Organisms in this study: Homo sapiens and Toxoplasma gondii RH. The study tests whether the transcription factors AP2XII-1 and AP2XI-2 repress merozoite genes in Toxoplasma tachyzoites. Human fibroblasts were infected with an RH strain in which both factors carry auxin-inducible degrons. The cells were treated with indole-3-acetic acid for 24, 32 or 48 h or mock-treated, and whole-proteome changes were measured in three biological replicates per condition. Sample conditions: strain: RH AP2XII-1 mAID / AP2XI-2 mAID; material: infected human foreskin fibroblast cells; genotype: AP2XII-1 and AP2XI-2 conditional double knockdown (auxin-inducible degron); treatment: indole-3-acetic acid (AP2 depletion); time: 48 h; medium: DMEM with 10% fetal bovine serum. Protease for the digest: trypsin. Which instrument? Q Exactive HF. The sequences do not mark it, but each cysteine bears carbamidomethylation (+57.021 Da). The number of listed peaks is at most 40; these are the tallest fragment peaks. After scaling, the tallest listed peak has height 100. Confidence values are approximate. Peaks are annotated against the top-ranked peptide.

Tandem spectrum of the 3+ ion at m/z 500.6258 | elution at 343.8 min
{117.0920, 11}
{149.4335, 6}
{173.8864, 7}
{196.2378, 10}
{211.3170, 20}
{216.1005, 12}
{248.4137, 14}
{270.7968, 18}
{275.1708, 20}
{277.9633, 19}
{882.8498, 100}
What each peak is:
y3 275.1708
b2 216.1005
Peptide matches: {"TNFVSHLLSLLGAK": "weak"}
Neutral mass: 1498.856 Da